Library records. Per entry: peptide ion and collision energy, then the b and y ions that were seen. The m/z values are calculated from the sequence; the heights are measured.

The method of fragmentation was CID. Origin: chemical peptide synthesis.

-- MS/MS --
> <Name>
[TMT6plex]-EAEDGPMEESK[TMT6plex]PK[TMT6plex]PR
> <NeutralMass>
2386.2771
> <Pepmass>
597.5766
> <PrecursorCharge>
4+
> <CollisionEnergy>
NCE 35
	(359.213 2%) (b1)
	(363.745 4%) (y4++)
	(390.929 8%) (y6+++)
	(430.250 2%) (b2)
	(433.943 8%) (y7+++)
	(476.957 1%) (y8+++)
	(552.988 7%) (y10+++)
	(559.292 3%) (b3)
	(571.996 100%) (y11+++)
	(585.890 4%) (y6++)
	(610.338 2%) (y12+++)
	(650.411 4%) (y7++)
	(674.319 26%) (b4)
	(677.031 4%) (y14+++)
	(706.045 5%) (b13+++)
	(714.932 7%) (y8++)
	(726.482 2%) (y4)
	(731.341 8%) (b5)
	(738.396 3%) (b14+++)
	(780.453 7%) (y9++)
	(828.394 1%) (b6)
	(831.408 2%) (b11++)
	(857.490 1%) (y11++)

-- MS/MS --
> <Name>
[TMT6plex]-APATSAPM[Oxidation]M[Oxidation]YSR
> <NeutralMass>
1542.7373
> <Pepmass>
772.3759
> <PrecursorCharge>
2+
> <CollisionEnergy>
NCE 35
	(301.207 100%) (b1)
	(469.297 12%) (b3)
	(657.377 12%) (b5)
	(728.414 62%) (b6)
	(816.338 25%) (y6)
	(1243.545 100%) (y11)

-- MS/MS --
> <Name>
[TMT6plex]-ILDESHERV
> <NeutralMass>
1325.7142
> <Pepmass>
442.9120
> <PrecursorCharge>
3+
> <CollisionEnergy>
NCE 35
	(270.648 37%) (y4++)
	(274.187 8%) (y2)
	(314.164 79%) (y5++)
	(343.254 7%) (b1)
	(378.685 42%) (y6++)
	(403.230 41%) (y3)
	(456.338 10%) (b2)
	(462.753 7%) (b6++)
	(492.741 1%) (y8++)
	(527.274 6%) (b7++)
	(540.289 28%) (y4)
	(571.365 100%) (b3)
	(627.321 11%) (y5)
	(700.408 49%) (b4)
	(756.363 1%) (y6)
	(787.440 17%) (b5)

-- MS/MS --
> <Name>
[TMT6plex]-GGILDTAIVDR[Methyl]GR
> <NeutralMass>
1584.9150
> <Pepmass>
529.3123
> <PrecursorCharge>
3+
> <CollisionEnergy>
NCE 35
	(175.119 3%) (y1)
	(201.632 51%) (y3++)
	(232.140 5%) (y2)
	(259.146 1%) (y4++)
	(287.192 1%) (b1)
	(308.680 2%) (y5++)
	(344.213 3%) (b2)
	(365.222 4%) (y6++)
	(400.741 5%) (y7++)
	(402.257 8%) (y3)
	(451.264 100%) (y8++)
	(457.297 17%) (b3)
	(508.778 6%) (y9++)
	(517.284 4%) (y4)
	(565.320 3%) (y10++)
	(570.381 14%) (b4)
	(616.353 3%) (y5)
	(621.862 1%) (y11++)
	(650.373 3%) (y12++)
	(677.898 5%) (b11++)
	(685.408 76%) (b5)
	(706.409 13%) (b12++)
	(729.437 2%) (y6)
	(786.456 6%) (b6)
	(857.493 16%) (b7)
	(901.521 2%) (y8)
	(970.577 4%) (b8)
	(1184.672 18%) (b10)

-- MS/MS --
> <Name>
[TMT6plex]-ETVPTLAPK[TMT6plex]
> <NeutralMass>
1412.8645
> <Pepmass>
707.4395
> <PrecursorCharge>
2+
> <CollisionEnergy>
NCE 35
	(359.213 12%) (b1)
	(376.276 11%) (y1)
	(460.260 28%) (b2)
	(473.328 76%) (y2)
	(544.366 18%) (y3)
	(559.329 70%) (b3)
	(656.382 3%) (b4)
	(657.450 5%) (y4)
	(757.429 5%) (b5)
	(758.497 5%) (y5)
	(855.550 100%) (y6)
	(870.513 16%) (b6)
	(941.551 42%) (b7)
	(954.619 7%) (y7)
	(1055.666 8%) (y8)

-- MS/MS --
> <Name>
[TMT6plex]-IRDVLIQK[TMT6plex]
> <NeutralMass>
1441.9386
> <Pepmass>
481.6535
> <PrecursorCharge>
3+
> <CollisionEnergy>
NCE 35
	(250.181 11%) (b2++)
	(252.671 2%) (y2++)
	(307.695 100%) (b3++)
	(309.213 8%) (y3++)
	(343.254 11%) (b1)
	(357.229 14%) (b4++)
	(376.276 56%) (y1)
	(413.771 44%) (b5++)
	(415.289 1%) (y5++)
	(470.313 49%) (b6++)
	(499.355 2%) (b2)
	(504.334 99%) (y2)
	(534.342 31%) (b7++)
	(550.853 7%) (y7++)
	(614.382 7%) (b3)
	(617.418 47%) (y3)
	(713.451 4%) (b4)
	(730.502 11%) (y4)
	(826.535 16%) (b5)
	(829.571 31%) (y5)
	(939.619 11%) (b6)
	(944.598 2%) (y6)
	(1067.677 2%) (b7)

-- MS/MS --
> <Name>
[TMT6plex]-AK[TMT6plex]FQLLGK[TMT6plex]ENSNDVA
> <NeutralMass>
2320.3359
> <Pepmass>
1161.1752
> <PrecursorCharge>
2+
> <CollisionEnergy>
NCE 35
	(658.465 4%) (b2)
	(787.523 8%) (b8++)
	(805.534 3%) (b3)
	(852.045 12%) (b9++)
	(909.066 9%) (b10++)
	(933.592 7%) (b4)
	(952.582 3%) (b11++)
	(1009.604 7%) (b12++)
	(1011.075 6%) (y14++)
	(1046.676 10%) (b5)
	(1067.117 100%) (b13++)
	(1105.569 1%) (y8)
	(1116.651 21%) (b14++)
	(1216.782 2%) (b7)
	(1275.674 2%) (y10)
	(1388.758 2%) (y11)
	(1663.885 2%) (y13)

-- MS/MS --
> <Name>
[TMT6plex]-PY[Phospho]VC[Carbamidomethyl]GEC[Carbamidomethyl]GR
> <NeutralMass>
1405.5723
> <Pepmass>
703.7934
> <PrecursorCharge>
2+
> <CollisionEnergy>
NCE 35
	(232.140 6%) (y2)
	(289.621 1%) (y5++)
	(327.223 1%) (b1)
	(369.637 3%) (y6++)
	(392.171 63%) (y3)
	(521.214 11%) (y4)
	(540.686 3%) (y8++)
	(570.253 35%) (b2)
	(578.235 33%) (y5)
	(669.321 46%) (b3)
	(738.266 42%) (y6)
	(829.352 31%) (b4)
	(837.334 16%) (y7)
	(886.373 21%) (b5)
	(1015.416 100%) (b6)
	(1080.364 11%) (y8)
	(1175.446 15%) (b7)
	(1232.468 34%) (b8)

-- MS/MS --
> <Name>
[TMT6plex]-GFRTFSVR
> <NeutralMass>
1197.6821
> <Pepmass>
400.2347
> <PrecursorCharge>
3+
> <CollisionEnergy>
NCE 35
	(175.119 44%) (y1)
	(254.648 4%) (y4++)
	(274.187 18%) (y2)
	(287.192 13%) (b1)
	(295.684 77%) (b3++)
	(305.171 21%) (y5++)
	(346.208 10%) (b4++)
	(361.219 62%) (y3)
	(383.222 20%) (y6++)
	(419.742 10%) (b5++)
	(434.260 30%) (b2)
	(456.756 4%) (y7++)
	(463.258 65%) (b6++)
	(508.288 51%) (y4)
	(512.792 100%) (b7++)
	(609.336 46%) (y5)
	(925.509 4%) (b6)

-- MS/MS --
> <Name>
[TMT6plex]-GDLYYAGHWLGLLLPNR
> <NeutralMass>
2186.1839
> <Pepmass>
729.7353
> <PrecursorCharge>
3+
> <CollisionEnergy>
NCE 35
	(386.215 26%) (y3)
	(402.219 8%) (b2)
	(499.299 27%) (y4)
	(515.303 3%) (b3)
	(541.329 6%) (y9++)
	(553.777 57%) (b8++)
	(609.859 11%) (y10++)
	(612.383 27%) (y5)
	(638.370 12%) (y11++)
	(646.817 100%) (b9++)
	(673.888 3%) (y12++)
	(678.366 12%) (b4)
	(703.359 53%) (b10++)
	(725.467 4%) (y6)
	(755.420 2%) (y13++)
	(782.488 82%) (y7)
	(788.411 46%) (b12++)
	(836.952 1%) (y14++)
	(841.429 9%) (b5)
	(844.954 54%) (b13++)
	(893.494 8%) (y15++)
	(895.572 51%) (y8)
	(901.496 28%) (b14++)
	(912.466 14%) (b6)
	(950.022 2%) (b15++)
	(951.007 1%) (y16++)
	(969.488 33%) (b7)
	(1007.043 4%) (b16++)
	(1081.652 29%) (y9)
	(1106.547 8%) (b8)
	(1218.711 1%) (y10)
	(1275.732 2%) (y11)

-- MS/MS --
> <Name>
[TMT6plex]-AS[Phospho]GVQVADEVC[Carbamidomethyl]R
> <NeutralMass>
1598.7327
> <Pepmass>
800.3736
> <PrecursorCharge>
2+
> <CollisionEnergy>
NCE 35
	(301.207 2%) (b1)
	(434.218 3%) (y3)
	(468.206 2%) (b2)
	(563.261 16%) (y4)
	(624.296 5%) (b4)
	(678.288 3%) (y5)
	(749.325 4%) (y6)
	(752.354 100%) (b5)
	(848.393 4%) (y7)
	(851.423 3%) (b6)
	(922.460 2%) (b7)
	(976.452 5%) (y8)
	(1037.487 8%) (b8)
	(1075.520 1%) (y9)
	(1132.542 13%) (y10)
	(1166.529 2%) (b9)